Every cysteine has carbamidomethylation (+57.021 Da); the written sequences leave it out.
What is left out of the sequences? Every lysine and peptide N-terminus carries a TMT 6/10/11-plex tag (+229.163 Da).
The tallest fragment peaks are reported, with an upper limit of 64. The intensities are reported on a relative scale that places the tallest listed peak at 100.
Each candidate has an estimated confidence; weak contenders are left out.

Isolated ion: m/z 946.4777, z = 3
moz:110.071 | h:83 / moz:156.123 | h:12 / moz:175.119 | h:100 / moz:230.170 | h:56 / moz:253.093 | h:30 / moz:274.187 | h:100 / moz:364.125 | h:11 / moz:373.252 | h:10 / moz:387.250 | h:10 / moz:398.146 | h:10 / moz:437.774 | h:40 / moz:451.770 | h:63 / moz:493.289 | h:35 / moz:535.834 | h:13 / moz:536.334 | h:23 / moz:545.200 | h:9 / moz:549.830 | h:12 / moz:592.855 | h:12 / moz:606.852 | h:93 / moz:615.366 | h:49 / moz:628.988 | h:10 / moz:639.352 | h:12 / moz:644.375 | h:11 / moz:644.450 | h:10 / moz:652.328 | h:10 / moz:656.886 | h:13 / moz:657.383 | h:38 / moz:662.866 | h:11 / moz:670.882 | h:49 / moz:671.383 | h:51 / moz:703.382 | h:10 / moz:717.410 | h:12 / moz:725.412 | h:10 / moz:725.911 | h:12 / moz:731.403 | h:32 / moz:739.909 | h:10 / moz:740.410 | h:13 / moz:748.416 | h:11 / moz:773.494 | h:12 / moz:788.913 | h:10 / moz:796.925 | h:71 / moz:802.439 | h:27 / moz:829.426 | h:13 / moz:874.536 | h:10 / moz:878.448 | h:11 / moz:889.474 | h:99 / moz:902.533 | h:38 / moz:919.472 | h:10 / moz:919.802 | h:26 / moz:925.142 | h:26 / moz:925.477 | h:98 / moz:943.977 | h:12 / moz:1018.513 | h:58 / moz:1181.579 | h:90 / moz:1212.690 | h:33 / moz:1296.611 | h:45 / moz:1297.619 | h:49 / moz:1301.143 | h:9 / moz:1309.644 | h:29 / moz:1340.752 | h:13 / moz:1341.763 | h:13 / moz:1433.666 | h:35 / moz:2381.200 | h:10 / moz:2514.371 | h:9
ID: GKEEM(ox)LNQHDYESASLQEVR
P(correct): 99%
Close rivals: n/a
Modifications: oxidation on M5 | Theoretical neutral mass: 2836.4067 Da | Explained intensity: 52% | Backbone bonds with an ion: 13 of 19 | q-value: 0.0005 | Species: Mus musculus | Precursor neutral mass: 2836.411 Da | Residues the ladder does not order: G1-K2, M5-Q8, L16-E18
Interpreted peaks:
ion	m/z
y1	175.119
y2	274.187
y5	644.375
y6	731.403
y7	802.439
y8	889.474
y9	1018.513
y10	1181.579
y11	1296.611
y12	1433.666
b2	644.450
b3	773.494
b3^2	387.250
b4	902.533
b4^2	451.770
b8-CH4SO	1340.752
a4	874.536
p-CH4SO^3	925.142
internal-HD	253.093
internal-HDYE	545.200
immonium H	110.071
whole tag	230.170
y11+i	1297.619
b8-CH4SO+i	1341.763

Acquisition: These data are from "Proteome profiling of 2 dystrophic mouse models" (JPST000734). Sample organism: Mus musculus. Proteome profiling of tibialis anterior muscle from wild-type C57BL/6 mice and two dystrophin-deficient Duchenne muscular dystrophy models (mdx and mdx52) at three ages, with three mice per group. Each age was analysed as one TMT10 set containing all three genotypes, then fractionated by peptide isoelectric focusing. The peptides result from digestion with trypsin. Spectra were recorded on Q Exactive using HCD fragmentation.